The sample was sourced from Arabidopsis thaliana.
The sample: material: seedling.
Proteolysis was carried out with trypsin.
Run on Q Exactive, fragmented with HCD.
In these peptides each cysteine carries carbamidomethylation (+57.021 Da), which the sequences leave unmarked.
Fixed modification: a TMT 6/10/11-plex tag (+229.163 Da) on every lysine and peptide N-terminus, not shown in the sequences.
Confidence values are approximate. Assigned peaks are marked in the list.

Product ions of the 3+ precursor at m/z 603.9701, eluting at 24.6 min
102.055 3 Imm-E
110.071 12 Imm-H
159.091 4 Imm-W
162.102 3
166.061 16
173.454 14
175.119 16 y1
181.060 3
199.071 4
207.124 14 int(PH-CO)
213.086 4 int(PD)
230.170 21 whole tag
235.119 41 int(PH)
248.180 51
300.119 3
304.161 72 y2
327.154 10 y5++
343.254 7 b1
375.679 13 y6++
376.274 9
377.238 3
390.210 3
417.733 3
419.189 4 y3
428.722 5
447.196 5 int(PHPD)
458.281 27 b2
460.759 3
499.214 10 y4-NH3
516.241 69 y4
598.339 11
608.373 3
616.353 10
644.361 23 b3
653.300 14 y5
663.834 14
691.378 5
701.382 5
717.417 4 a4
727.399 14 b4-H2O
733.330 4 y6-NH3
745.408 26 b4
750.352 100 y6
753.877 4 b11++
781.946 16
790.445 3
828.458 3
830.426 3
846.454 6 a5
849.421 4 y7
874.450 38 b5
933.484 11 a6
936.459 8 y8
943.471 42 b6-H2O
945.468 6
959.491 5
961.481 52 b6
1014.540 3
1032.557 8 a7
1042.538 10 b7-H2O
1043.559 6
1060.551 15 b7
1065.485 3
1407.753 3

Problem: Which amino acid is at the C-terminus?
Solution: Arginine [R].

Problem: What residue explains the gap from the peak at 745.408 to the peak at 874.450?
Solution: A gap of 129.042 fits glutamate (E), residue mass 129.043.

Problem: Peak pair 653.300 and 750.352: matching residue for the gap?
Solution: The residue matching the gap of 97.052 is proline (P), residue mass 97.053.

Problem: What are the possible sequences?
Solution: LDWTESVPHPDER
Conf.: 99%

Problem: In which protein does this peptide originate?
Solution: Vacuolar-sorting receptor 1 (VSR1, P93026), residues 173 to 185 (not unique: other genes encoding it, 3).

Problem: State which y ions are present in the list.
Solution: y1, y2, y3, y4, y5, y6, y7 and y8.

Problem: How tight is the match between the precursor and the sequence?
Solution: The calculated m/z comes out at 603.9705, for an error of -0.6 ppm.